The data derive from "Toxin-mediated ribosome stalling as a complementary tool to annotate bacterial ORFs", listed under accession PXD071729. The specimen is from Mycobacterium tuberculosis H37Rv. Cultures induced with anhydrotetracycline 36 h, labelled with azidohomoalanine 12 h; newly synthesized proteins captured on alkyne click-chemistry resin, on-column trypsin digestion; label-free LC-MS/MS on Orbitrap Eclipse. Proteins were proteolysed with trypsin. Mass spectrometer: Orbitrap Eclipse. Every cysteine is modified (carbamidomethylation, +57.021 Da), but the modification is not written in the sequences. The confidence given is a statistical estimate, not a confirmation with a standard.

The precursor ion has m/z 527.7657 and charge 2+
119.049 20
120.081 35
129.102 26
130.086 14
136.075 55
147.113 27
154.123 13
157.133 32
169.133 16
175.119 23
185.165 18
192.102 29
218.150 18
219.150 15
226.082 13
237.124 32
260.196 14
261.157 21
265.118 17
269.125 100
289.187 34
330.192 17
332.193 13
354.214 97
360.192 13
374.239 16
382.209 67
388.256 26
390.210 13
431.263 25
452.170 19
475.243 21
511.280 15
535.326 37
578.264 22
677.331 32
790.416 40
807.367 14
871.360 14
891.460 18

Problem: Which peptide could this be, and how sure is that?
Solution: YTLVDMANK
P(correct): 0.99
Close rivals: none close

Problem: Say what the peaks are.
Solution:
147.113: y(1)+
261.157: y(2)+
332.193: y(3)+
578.264: y(5)+
677.331: y(6)+
790.416: y(7)+
891.460: y(8)+
265.118: b(2)+
129.102: y(1)-H2O+
130.086: y(1)-NH3+
360.192: b(3)-H2O+
237.124: a(2)+
136.075: Imm-Y

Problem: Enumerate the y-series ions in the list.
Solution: y1, y2, y3, y5, y6, y7 and y8.

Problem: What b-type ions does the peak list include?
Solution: b2.